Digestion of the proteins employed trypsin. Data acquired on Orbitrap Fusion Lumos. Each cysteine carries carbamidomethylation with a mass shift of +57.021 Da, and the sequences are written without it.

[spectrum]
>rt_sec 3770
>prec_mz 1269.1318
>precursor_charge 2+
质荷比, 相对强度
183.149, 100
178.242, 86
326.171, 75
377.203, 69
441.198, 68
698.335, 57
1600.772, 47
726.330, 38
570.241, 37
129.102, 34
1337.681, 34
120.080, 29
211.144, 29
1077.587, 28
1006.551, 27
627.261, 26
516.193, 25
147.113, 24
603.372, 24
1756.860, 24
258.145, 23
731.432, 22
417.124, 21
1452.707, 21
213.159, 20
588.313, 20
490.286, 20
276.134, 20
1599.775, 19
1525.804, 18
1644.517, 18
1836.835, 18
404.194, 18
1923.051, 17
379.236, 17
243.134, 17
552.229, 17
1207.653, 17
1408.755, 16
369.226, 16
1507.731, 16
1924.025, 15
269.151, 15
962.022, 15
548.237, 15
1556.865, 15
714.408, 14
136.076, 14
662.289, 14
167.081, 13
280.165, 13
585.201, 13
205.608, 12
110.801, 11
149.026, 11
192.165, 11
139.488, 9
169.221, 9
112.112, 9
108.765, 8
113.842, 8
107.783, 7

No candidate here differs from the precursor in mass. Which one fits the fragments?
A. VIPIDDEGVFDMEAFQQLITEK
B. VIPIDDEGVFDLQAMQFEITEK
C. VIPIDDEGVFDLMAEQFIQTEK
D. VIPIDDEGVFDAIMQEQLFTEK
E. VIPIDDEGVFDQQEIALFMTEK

A fits best. Matched b and y ions by option: 11 for A, 7 for B, 6 for C, 6 for D and 6 for E.

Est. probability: 0.99
Explained peaks: imm F 120.080, y1-H2O 129.102, y1 147.113, b2 213.159, y2-H2O 258.145, internal PID 326.171, y3 377.203, internal FQQ 404.194, internal DDEG 417.124, internal PIDD 441.198, y4 490.286, internal PIDDE 570.241, y5 603.372, internal PIDDEG 627.261, y6-NH3 714.408, y6 731.432, y8 1006.551, y9 1077.587, y11 1337.681, y12 1452.707, y13 1599.775